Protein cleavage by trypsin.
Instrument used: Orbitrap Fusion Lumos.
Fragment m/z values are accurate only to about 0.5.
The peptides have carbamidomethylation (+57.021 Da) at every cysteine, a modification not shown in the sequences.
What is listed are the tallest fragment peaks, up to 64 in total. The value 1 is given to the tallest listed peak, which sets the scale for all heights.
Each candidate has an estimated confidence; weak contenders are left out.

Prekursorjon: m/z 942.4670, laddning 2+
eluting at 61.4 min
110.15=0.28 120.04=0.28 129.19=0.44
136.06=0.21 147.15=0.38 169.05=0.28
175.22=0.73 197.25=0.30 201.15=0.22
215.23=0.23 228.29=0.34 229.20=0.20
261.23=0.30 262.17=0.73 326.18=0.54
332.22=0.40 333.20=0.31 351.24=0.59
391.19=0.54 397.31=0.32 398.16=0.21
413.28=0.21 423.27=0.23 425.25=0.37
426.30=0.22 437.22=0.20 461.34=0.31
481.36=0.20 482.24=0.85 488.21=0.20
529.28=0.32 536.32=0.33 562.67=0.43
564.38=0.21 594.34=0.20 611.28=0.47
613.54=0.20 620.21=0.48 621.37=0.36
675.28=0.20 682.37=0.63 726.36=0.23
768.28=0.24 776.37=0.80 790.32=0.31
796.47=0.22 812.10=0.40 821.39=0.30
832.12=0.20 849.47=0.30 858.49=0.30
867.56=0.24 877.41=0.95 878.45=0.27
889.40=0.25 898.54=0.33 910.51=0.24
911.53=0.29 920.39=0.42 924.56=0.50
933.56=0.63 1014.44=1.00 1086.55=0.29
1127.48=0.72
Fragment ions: 175.22 [y1], 391.19 [y3], 620.21 [y5], 790.32 [y7], 877.41 [y8], 1014.44 [y9], 1127.48 [y10], 564.38 [y10++], 776.37 [y14++], 812.10 [y15++], 262.17 [b2], 529.28 [b5], 488.21 [y4-H2O], 413.28 [b4-NH3], 933.56 [precursor-H2O++], 110.15 [immonium H], 878.45 [y8 iso1]
Possible sequences:
* FNAPVEVLHSGLNDSER (prob. 0.99)
Theoretical neutral mass: 1882.9173 Da
Error: +1.1 ppm
Cleavages seen: 10 of 16
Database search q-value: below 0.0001
Measured neutral mass: 1882.919 Da